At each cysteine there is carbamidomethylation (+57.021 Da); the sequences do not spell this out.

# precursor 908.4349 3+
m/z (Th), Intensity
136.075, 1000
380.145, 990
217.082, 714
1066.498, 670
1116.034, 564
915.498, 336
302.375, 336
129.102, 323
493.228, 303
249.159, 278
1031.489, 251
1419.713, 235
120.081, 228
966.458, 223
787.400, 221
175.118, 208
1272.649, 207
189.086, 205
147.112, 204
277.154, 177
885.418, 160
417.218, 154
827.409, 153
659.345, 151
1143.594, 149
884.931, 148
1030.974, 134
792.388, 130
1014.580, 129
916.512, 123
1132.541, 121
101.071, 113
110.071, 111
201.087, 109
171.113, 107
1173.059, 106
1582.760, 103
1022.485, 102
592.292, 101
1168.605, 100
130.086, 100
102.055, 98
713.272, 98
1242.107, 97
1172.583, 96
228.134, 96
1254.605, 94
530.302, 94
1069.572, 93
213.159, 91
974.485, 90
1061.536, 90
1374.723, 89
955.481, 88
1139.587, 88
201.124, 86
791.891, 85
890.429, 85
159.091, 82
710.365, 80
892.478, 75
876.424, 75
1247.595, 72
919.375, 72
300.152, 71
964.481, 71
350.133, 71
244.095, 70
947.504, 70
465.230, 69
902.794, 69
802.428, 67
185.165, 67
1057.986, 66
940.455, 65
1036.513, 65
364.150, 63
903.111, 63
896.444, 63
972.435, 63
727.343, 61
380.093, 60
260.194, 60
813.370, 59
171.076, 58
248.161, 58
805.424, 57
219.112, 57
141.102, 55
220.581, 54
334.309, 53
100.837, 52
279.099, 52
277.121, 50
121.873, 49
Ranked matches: {"SEYIVAEYDAYFEEVKQEINQR": "firm"}
Mods: none; Formula: C122H179N29O42; Monoisotopic mass: 2722.2762 Da; Precursor error: +2.4 ppm; Matched intensity: 71%; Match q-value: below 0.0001; Stretches of unproven order: S1-E2, N20-Q21
Fragment ions:
101.071,imm(Q)
102.055,imm(E)
120.081,imm(F)
136.075,imm(Y)
171.113,int(VA)
175.118,y1
185.165,int(IV-CO)
189.086,a2
201.087,int(AE)
213.159,int(IV)
217.082,b2
228.134,int(IN)
249.159,int(YI-CO)
277.121,int(FE)
277.154,int(YI)
279.099,int(YD)
300.152,int(VAE)
350.133,int(YDA)
364.150,int(AEY)
380.145,b3
417.218,y3
465.230,a4
493.228,b4
530.302,y4
592.292,b5
659.345,y5
710.365,y11^2
787.400,y6
791.891,y12^2
792.388,b7
827.409,y13^2
876.424,y14-NH3^2
884.931,y14^2
885.418,y14^2 iso1
915.498,y7
916.512,y7 iso1
966.458,y15^2
1014.580,y8
1022.485,y16-NH3^2
1030.974,y16^2
1031.489,y16^2 iso1
1057.986,y17-NH3^2
1066.498,y17^2
1116.034,y18^2
1143.594,y9
1172.583,y19^2
1272.649,y10
1419.713,y11
1582.760,y12

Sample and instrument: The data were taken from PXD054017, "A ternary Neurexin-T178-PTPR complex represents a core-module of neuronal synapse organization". Organisms in this study: Mus musculus and Rattus norvegicus. The proteins had been digested by trypsin. Fragmentation was carried out by HCD.